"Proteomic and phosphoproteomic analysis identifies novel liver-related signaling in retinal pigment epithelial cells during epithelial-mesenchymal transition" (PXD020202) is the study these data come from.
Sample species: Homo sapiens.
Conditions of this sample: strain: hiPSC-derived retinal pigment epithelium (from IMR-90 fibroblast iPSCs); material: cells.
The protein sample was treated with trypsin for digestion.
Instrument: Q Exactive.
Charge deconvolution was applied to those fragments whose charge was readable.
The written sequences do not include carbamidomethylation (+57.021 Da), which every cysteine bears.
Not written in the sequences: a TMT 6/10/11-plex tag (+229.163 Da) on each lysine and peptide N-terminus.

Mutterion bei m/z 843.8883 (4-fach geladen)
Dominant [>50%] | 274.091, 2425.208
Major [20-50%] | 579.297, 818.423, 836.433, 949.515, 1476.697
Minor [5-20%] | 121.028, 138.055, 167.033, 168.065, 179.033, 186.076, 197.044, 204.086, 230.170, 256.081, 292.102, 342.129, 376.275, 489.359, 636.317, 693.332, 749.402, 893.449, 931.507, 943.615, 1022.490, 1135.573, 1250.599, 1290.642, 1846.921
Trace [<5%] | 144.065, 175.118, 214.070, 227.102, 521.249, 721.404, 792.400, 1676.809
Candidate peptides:
1. AYDGLSLPEDIETVTASQMR with O-linked sugar of composition HexNAc1Hex1NeuAc2 (+947.323 Da) (unlocalised): probable
Observed mass: 3371.524 Da
Fragment ions:
ion	m/z
y(1) +R	175.118
y(4) +SQM	521.249
y(6) +TA	693.332
y(7) +V	792.400
y(8) +T	893.449
y(9) +E	1022.490
y(10) +I	1135.573
y(11) +D	1250.599
y(13) +PE	1476.697
y(15) +SL	1676.809
y(17) +GL	1846.921
b(3) +AYD	579.297
b(4) +G	636.317
b(5) +L	749.402
b(6) +S	836.433
b(7) +L	949.515
b(10) +PED	1290.642
b(6)-H2O	818.423
b(7)-H2O	931.507
a(5)	721.404
oxonium HexNAc fragment	138.055
oxonium HexNAc fragment	144.065
oxonium HexNAc-2H2O	168.065
oxonium HexNAc-H2O	186.076
oxonium HexNAc	204.086
oxonium NeuAc-H2O	274.091
oxonium NeuAc	292.102
Y0	2425.208
int(PE)	227.102
int(PED)	342.129
intact tag	230.170